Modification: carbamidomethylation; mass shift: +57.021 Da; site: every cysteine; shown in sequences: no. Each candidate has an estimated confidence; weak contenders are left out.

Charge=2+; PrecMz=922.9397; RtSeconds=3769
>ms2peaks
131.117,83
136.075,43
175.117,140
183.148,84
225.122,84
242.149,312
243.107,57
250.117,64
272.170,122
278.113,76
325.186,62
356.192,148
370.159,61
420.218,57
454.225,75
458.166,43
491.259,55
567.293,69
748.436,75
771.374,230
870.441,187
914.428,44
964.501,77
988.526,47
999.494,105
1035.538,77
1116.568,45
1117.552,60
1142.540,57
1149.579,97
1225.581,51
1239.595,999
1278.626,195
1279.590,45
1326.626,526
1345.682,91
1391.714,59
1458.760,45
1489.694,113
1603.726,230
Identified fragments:
y1 +R	175.12
y4 +SSA	420.22
y7 +GFF	771.37
y8 +V	870.44
y9 +E	999.49
y10 +E(+14.02)	1142.54
y11 +P	1239.60
y12 +S	1326.63
y13 +Y	1489.69
y14 +N	1603.73
b2 +LQ	242.15
b3 +N	356.19
b2-NH3	225.12
precursor-NH3++	914.43
int(QN)	243.11
int(NY-CO)	250.12
int(NY)	278.11
int(PE(+14.02)E)	370.16
Imm-Y	136.08
Sequence: LQNYSPE(+14.02)EVGFFSSAR (more likely than not); alternatively LQNYSPEE(+14.02)VGFFSSAR (less likely)
These differ only in where the modification sits.
Source protein: F420-dependent formate dehydrogenase 1 subunit alpha (fdhA1, Q6LXQ1)
Residues: 88-103

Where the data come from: Species sampled: Methanococcus maripaludis. Sample details: material: Strep-Tactin affinity-purified protein complexes. Proteins were digested with trypsin. What were the spectra measured on? Orbitrap Fusion Lumos.